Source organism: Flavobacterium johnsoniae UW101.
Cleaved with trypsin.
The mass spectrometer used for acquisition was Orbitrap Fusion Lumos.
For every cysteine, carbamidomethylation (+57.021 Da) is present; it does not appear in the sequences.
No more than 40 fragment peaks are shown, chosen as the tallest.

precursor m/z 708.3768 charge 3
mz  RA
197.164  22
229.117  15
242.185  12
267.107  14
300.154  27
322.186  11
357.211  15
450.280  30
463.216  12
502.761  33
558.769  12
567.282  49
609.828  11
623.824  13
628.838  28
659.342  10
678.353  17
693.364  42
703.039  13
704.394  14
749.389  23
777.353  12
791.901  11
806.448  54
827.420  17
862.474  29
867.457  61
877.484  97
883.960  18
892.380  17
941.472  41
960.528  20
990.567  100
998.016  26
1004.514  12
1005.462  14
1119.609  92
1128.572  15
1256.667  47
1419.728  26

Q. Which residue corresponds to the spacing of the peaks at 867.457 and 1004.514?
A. Gap of 137.057 observed, consistent with residue mass 137.059 for histidine (H).

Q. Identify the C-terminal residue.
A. Lysine (K).

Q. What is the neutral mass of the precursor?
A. 2122.109 Da, i.e. (m/z − 1.00728) × 3.

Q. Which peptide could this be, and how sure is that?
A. KLDLAYYHELALNEFRK
Est. probability: 0.99

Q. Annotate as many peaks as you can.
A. 229.117 is internal LD; 242.185 is b2; 267.107 is internal HE; 300.154 is internal DLA; 357.211 is b3; 450.280 is y3; 463.216 is internal DLAY; 502.761 is b8^2+; 558.769 is b9-17^2+; 567.282 is b9^2+; 623.824 is b10^2+; 628.838 is y10^2+; 659.342 is b11^2+; 693.364 is y5; 704.394 is b6; 791.901 is y12^2+; 806.448 is y6; 827.420 is y13^2+; 867.457 is b7; 877.484 is y7; 883.960 is y14^2+; 941.472 is y15^2+; 990.567 is y8; 998.016 is y16^2+; 1004.514 is b8; 1119.609 is y9; 1256.667 is y10; 1419.728 is y11

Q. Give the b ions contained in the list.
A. b2, b3, b6, b7, b8, b9, b10 and b11.

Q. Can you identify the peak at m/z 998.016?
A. For m/z 998.016, the assignment is y16^2+: the last 16 residues (LDLAYYHELALNEFRK), charge 2+.

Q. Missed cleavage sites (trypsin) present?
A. Missed after K1 and R16; count 2.